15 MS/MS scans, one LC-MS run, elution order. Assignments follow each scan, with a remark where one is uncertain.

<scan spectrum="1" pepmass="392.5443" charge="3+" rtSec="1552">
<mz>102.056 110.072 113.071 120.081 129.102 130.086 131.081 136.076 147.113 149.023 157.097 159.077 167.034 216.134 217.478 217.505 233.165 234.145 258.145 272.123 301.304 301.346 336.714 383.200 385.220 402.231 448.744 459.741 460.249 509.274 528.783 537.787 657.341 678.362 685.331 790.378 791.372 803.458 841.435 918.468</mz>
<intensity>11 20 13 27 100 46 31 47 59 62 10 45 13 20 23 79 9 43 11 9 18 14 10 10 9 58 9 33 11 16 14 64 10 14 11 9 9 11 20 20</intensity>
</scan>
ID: TGVDLRHYSK (high)
Observed mass: 1174.611 Da
Interpreted peaks: [(147.11, "y1"), (234.15, "y2"), (803.46, "y6"), (402.23, "y6²⁺"), (918.47, "y7"), (459.74, "y7²⁺"), (509.27, "y8²⁺"), (537.79, "y9²⁺"), (159.08, "b2"), (258.15, "b3"), (129.10, "y1-H2O"), (130.09, "y1-NH3"), (216.13, "y2-H2O"), (528.78, "y9-H2O²⁺"), (131.08, "a2"), (157.10, "int(GV)"), (272.12, "int(GVD)"), (385.22, "int(DLR)"), (110.07, "Imm-H"), (136.08, "Imm-Y")]

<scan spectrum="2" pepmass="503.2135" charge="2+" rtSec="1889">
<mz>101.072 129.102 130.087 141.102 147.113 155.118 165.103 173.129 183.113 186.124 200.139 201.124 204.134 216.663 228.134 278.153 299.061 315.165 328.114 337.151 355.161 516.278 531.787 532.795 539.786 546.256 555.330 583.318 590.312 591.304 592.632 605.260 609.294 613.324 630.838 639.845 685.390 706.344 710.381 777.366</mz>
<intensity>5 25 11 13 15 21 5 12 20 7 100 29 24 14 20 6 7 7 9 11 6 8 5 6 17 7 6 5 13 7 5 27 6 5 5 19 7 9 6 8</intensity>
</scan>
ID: EDGVPDDMK (fairly high)
Observed mass: 1004.412 Da
Interpreted peaks: [(147.11, "y1"), (278.15, "y2"), (605.26, "y5"), (129.10, "y1-H2O"), (130.09, "y1-NH3")]

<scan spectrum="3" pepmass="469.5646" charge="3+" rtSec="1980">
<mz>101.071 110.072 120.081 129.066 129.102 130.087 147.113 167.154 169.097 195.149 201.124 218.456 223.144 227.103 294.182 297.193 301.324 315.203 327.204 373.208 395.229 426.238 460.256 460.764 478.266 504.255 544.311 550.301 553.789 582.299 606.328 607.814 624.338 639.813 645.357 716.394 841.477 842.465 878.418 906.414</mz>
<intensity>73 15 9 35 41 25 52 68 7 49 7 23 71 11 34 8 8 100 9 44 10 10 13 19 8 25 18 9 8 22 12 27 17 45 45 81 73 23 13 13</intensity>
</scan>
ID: GADGVM[+15.9949]RTMVPEK (low); GADGVMRTM[+15.9949]VPEK (low)
Positional isomers that this scan does not fully resolve.
Observed mass: 1405.672 Da
Interpreted peaks for the leading candidate: [(147.11, "y1"), (373.21, "y3"), (504.26, "y8²⁺"), (553.79, "y9²⁺"), (582.30, "y10²⁺"), (639.81, "y11²⁺"), (129.07, "b2"), (129.10, "y1-H2O"), (130.09, "y1-NH3"), (550.30, "y10-CH4SO²⁺"), (607.81, "y11-CH4SO²⁺"), (101.07, "a2")]

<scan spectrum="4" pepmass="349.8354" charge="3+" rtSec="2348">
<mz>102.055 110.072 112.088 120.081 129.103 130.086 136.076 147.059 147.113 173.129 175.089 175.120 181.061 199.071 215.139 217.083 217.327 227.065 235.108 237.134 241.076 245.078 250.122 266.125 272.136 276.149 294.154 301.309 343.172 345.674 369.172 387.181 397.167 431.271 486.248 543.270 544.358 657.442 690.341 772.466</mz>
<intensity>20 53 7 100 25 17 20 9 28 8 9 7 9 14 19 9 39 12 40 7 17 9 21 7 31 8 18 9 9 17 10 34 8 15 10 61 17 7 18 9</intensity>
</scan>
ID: IEDFGVHCK (high)
Observed mass: 1046.484 Da
Interpreted peaks: [(147.11, "y1"), (250.12, "y2"), (387.18, "y3"), (486.25, "y4"), (543.27, "y5"), (272.14, "y5²⁺"), (690.34, "y6"), (345.67, "y6²⁺"), (129.10, "y1-H2O"), (130.09, "y1-NH3"), (369.17, "y3-H2O"), (215.14, "a2"), (217.08, "int(ED-CO)"), (227.07, "int(ED-H2O)"), (237.13, "int(VH)"), (241.08, "int(HC)"), (245.08, "int(ED)"), (294.15, "int(GVH)"), (397.17, "int(GVHC)"), (102.06, "Imm-E"), (110.07, "Imm-H"), (120.08, "Imm-F")]

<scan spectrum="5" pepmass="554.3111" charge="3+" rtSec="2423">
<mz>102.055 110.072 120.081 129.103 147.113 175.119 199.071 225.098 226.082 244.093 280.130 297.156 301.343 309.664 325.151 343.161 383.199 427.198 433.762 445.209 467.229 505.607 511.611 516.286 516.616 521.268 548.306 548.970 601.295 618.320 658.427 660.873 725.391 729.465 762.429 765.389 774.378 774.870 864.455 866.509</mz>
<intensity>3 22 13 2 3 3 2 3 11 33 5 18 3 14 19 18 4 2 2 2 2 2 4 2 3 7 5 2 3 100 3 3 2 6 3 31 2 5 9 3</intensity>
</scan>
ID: HSELINTHAELLRK (fairly high)
Observed mass: 1659.911 Da
Interpreted peaks: [(147.11, "y1"), (658.43, "y5"), (729.47, "y6"), (866.51, "y7"), (433.76, "y7²⁺"), (762.43, "y13²⁺"), (225.10, "b2"), (467.23, "b4"), (129.10, "y1-H2O"), (548.31, "precursor-H2O³⁺"), (102.06, "Imm-E"), (110.07, "Imm-H")]

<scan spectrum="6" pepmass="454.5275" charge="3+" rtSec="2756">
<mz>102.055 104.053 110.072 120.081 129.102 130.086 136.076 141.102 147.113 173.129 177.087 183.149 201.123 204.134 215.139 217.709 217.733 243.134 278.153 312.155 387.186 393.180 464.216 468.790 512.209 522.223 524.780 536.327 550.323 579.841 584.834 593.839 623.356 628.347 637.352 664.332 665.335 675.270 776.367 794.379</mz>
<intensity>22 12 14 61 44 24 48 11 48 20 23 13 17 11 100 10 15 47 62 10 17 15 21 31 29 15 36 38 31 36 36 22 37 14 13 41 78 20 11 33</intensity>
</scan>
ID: EERDYFDEMK (fairly high)
Observed mass: 1360.561 Da
Interpreted peaks: [(147.11, "y1"), (278.15, "y2"), (522.22, "y4"), (129.10, "y1-H2O"), (130.09, "y1-NH3"), (512.21, "b4-H2O"), (675.27, "b5-H2O"), (102.06, "a1"), (104.05, "Imm-M"), (120.08, "Imm-F"), (136.08, "Imm-Y")]

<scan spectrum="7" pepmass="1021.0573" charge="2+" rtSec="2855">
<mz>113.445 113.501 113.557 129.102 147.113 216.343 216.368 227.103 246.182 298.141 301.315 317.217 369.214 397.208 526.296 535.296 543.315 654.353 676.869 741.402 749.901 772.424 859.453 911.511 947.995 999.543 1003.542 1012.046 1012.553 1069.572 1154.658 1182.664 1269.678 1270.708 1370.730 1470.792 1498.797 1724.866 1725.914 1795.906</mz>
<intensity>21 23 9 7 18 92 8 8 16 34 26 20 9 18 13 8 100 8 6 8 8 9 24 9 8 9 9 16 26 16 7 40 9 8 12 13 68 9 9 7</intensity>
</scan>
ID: AIGQRLSGQSAISTQPEAVK (fairly high)
Observed mass: 2040.100 Da
Interpreted peaks: [(147.11, "y1"), (246.18, "y2"), (317.22, "y3"), (543.32, "y5"), (772.42, "y7"), (859.45, "y8"), (911.51, "b9"), (1069.57, "b11"), (535.30, "b11²⁺"), (1182.66, "b12"), (1269.68, "b13"), (1370.73, "b14"), (1498.80, "b15"), (749.90, "b15²⁺"), (1724.87, "b17"), (1795.91, "b18"), (948.00, "b19²⁺"), (129.10, "y1-H2O"), (526.30, "y5-NH3"), (654.35, "y6-NH3"), (676.87, "b14-H2O²⁺"), (741.40, "b15-NH3²⁺"), (1154.66, "a12"), (1012.05, "precursor-H2O²⁺"), (1012.55, "precursor-NH3²⁺"), (227.10, "int(PE)"), (298.14, "int(PEA)"), (397.21, "int(PEAV)")]

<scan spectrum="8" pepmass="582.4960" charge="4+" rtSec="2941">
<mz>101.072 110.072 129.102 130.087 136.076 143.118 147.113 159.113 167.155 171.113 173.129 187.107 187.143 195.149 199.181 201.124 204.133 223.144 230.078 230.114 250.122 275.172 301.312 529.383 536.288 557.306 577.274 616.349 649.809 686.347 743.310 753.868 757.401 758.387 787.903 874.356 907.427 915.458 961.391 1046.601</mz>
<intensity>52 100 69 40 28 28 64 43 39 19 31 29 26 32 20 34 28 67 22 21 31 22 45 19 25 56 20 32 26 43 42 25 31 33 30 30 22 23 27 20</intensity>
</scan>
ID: VSTCTDHELENHSMYCVQCK (fairly high)
Observed mass: 2325.955 Da
Interpreted peaks: [(147.11, "y1"), (250.12, "y2"), (743.31, "y6"), (874.36, "y7"), (961.39, "y8"), (187.11, "b2"), (129.10, "y1-H2O"), (130.09, "y1-NH3"), (159.11, "a2"), (101.07, "Imm-Q"), (110.07, "Imm-H"), (136.08, "Imm-Y")]

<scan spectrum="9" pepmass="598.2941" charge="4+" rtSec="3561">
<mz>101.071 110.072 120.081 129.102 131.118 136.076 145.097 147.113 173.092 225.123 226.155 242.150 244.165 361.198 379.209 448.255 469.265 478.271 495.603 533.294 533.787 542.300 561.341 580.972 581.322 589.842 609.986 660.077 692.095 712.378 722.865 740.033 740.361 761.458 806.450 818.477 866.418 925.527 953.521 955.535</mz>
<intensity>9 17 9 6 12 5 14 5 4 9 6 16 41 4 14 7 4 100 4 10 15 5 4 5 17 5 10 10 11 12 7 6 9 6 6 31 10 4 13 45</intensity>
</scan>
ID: TAPVRLLPSYSAFSHSSHDSCK (low)
Observed mass: 2389.147 Da
Interpreted peaks: [(147.11, "y1"), (740.03, "y20³⁺"), (173.09, "b2"), (129.10, "y1-H2O"), (145.10, "a2"), (242.15, "a3"), (110.07, "Imm-H"), (120.08, "Imm-F"), (136.08, "Imm-Y")]
Apparently also in the isolation window: LQHGSILGFPK (2+, m/z 598.84): y2 244.17, b3 379.21, y4 448.26, y5 561.34, y7 761.46, b8 806.45, y8 818.48, b9 953.52, y9 955.54

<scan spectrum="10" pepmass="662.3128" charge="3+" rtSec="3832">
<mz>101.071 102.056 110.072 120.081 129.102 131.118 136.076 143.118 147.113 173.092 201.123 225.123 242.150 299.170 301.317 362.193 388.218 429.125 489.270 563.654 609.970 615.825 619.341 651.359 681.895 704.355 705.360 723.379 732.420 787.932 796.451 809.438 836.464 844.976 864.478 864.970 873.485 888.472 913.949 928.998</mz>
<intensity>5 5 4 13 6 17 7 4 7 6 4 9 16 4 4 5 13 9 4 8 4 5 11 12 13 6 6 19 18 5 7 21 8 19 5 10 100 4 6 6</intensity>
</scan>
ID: EDSDIQM[+15.9949]GSAVLPHTPGSK (fairly high)
Observed mass: 1983.917 Da
Interpreted peaks: [(147.11, "y1"), (388.22, "y4"), (489.27, "y5"), (723.38, "y7"), (362.19, "y7²⁺"), (836.46, "y8"), (129.10, "y1-H2O"), (704.36, "y14-H2O²⁺"), (429.13, "b4-H2O"), (102.06, "a1"), (101.07, "Imm-Q"), (110.07, "Imm-H")]

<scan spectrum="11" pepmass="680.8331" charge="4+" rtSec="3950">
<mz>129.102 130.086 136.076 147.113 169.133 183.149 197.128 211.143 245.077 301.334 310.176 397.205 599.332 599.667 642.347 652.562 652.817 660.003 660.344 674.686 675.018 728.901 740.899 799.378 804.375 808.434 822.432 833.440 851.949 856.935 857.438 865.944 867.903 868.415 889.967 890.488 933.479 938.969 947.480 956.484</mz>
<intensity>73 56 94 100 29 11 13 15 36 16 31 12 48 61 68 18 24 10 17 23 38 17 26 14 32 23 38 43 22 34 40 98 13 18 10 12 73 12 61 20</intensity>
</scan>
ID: LPVSSSTSNLHVDREQDVITCYEK (low)
Observed mass: 2719.303 Da
Interpreted peaks: [(147.11, "y1"), (799.38, "y13²⁺"), (867.90, "y14²⁺"), (804.38, "y21³⁺"), (652.56, "y23⁴⁺"), (211.14, "b2"), (129.10, "y1-H2O"), (130.09, "y1-NH3"), (183.15, "a2"), (136.08, "Imm-Y"), (652.82, "y23⁴⁺ isotope")]

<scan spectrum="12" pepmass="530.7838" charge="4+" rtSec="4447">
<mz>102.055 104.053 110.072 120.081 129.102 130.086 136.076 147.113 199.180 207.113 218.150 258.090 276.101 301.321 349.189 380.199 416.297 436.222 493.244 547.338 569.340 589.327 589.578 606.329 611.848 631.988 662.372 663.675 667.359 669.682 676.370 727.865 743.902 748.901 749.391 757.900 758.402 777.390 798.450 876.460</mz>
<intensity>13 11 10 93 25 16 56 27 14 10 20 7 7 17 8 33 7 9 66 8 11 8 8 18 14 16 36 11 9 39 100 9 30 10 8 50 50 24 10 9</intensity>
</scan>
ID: IIREGPTGRLEEYLGSMAK (high)
Observed mass: 2119.106 Da
Interpreted peaks: [(147.11, "y1"), (218.15, "y2"), (349.19, "y3"), (436.22, "y4"), (493.24, "y5"), (606.33, "y6"), (727.87, "y13²⁺"), (631.99, "y17³⁺"), (669.68, "y18³⁺"), (569.34, "b5"), (611.85, "b11²⁺"), (676.37, "b12²⁺"), (757.90, "b13²⁺"), (129.10, "y1-H2O"), (130.09, "y1-NH3"), (667.36, "b12-H2O²⁺"), (748.90, "b13-H2O²⁺"), (749.39, "b13-NH3²⁺"), (199.18, "a2"), (258.09, "int(GSM-H2O)"), (276.10, "int(GSM)"), (102.06, "Imm-E"), (104.05, "Imm-M"), (136.08, "Imm-Y"), (758.40, "b13²⁺ isotope")]
Apparently also in the isolation window: FSEDLHLSSTEVDDMIRK (4+, m/z 531.26): y3 416.30, y4 547.34, y6 777.39, y7 876.46

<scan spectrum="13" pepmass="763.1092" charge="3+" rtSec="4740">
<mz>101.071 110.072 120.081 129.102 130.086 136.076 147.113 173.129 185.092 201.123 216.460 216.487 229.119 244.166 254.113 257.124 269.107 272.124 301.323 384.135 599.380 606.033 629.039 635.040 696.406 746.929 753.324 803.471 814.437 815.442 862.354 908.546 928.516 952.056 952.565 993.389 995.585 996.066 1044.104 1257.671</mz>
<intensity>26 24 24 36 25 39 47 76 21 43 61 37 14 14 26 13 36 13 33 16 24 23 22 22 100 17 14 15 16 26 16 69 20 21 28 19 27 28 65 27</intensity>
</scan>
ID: SLPSSPLLTHQSISVRLQPVK (fairly high)
Observed mass: 2286.306 Da
Interpreted peaks: [(147.11, "y1"), (696.41, "y12²⁺"), (746.93, "y13²⁺"), (803.47, "y14²⁺"), (908.55, "y16²⁺"), (952.06, "y17²⁺"), (995.59, "y18²⁺"), (1044.10, "y19²⁺"), (201.12, "b2"), (129.10, "y1-H2O"), (130.09, "y1-NH3"), (173.13, "a2"), (185.09, "int(PS)"), (254.11, "int(PSS-H2O)"), (272.12, "int(PSS)"), (101.07, "Imm-Q"), (110.07, "Imm-H"), (952.57, "y17²⁺ isotope")]

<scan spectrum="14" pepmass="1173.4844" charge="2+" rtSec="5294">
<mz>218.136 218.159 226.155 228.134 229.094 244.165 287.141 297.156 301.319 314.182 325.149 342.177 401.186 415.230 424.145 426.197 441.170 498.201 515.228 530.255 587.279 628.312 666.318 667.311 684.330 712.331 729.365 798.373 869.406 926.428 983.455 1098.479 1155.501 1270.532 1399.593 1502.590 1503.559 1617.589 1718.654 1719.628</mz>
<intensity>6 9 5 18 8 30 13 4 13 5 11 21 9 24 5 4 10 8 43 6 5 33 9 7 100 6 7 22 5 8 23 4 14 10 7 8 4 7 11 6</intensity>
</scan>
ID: [+42.0106]-MLNNLTDCEDGDGGANPGDGNPK (high)
Observed mass: 2344.954 Da
Interpreted peaks: [(244.17, "y2"), (415.23, "y4"), (530.26, "y5"), (587.28, "y6"), (684.33, "y7"), (798.37, "y8"), (869.41, "y9"), (926.43, "y10"), (983.46, "y11"), (1098.48, "y12"), (1155.50, "y13"), (1270.53, "y14"), (1502.59, "y16"), (1617.59, "y17"), (1718.65, "y18"), (287.14, "b2"), (401.19, "b3"), (515.23, "b4"), (628.31, "b5"), (729.37, "b6"), (226.16, "y2-H2O"), (666.32, "y7-H2O"), (667.31, "y7-NH3"), (498.20, "b4-NH3"), (712.33, "b6-NH3"), (228.13, "int(LN)"), (229.09, "int(NN)"), (342.18, "int(LNN)"), (441.17, "int(PGDGN)")]

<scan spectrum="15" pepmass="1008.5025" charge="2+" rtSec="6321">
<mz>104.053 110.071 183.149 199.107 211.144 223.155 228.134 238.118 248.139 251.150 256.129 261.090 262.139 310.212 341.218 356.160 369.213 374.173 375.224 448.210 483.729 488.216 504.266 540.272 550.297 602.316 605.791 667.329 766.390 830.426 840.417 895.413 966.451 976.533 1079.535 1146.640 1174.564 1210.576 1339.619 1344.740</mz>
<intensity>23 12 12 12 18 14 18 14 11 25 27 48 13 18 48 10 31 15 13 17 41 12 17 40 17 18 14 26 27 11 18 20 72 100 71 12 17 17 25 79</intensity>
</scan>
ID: QFPALGLDPCLLEDELDK (low)
Observed mass: 2014.990 Da
Interpreted peaks: [(262.14, "y2"), (375.22, "y3"), (504.27, "y4"), (1174.56, "y10"), (356.16, "b3-NH3"), (540.27, "b5-NH3"), (248.14, "a2")]

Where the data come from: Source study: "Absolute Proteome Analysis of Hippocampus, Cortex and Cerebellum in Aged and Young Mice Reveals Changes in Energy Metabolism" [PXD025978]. The sample was obtained from Mus musculus. Peptides were produced with trypsin as the protease. Tandem mass spectra were obtained on Q Exactive HF by means of HCD fragmentation.